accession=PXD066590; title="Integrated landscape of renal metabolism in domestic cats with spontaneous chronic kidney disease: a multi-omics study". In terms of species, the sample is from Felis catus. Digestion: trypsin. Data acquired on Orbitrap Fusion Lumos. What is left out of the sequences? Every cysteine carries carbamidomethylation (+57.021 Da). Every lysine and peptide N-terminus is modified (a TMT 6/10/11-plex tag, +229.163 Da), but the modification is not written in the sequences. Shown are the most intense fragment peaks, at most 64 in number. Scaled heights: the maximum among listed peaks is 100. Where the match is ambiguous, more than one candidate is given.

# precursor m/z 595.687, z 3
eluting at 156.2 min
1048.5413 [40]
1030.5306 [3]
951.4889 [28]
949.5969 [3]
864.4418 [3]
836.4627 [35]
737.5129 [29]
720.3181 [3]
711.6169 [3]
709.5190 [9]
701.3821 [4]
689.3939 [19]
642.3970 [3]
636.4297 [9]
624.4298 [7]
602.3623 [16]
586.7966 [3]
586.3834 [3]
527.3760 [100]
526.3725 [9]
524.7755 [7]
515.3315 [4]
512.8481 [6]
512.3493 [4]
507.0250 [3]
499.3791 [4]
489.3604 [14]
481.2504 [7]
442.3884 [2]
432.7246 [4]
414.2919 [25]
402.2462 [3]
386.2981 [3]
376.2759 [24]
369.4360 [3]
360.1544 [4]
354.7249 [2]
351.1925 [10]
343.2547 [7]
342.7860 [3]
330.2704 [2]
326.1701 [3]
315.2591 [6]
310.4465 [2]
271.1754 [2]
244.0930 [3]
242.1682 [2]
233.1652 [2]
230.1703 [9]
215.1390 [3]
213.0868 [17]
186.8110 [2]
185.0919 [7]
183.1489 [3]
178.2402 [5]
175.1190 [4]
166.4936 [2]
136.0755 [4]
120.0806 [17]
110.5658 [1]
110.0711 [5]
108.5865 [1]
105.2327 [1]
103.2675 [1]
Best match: IALPLPN[Deamidated]FSSLNLR
Reliability: near certain
PTMs: deamidation on N7; Molecular formula: C80[13C]4H138N19[15N]O22; Monoisotopic mass: 1784.0399 Da; Intensity explained: 72%; Cleavages seen: 12 of 13; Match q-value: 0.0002; Protein match: Vimentin (VIM, A0ABI7YXG4); Taxon: Felis catus; Stretches of unproven order: N12-L13
Fragment assignments: F immonium = 120.0806, y1 = 175.1190, internal-PN[Deamidated]-CO = 185.0919, internal-PN[Deamidated] = 213.0868, intact tag = 230.1703, y2-NH3 = 271.1754, a1 = 315.2591, internal-LPN[Deamidated] = 326.1701, b1 = 343.2547, internal-PN[Deamidated]F = 360.1544, a2 = 386.2981, y3 = 402.2462, b2 = 414.2919, a3 = 499.3791, y4 = 515.3315, y9²⁺ = 524.7755, b3 = 527.3760, y5 = 602.3623, b4 = 624.4298, y6 = 689.3939, a5 = 709.5190, b5 = 737.5129, y7 = 836.4627, b7 = 949.5969, y8 = 951.4889, y9-H2O = 1030.5306, y9 = 1048.5413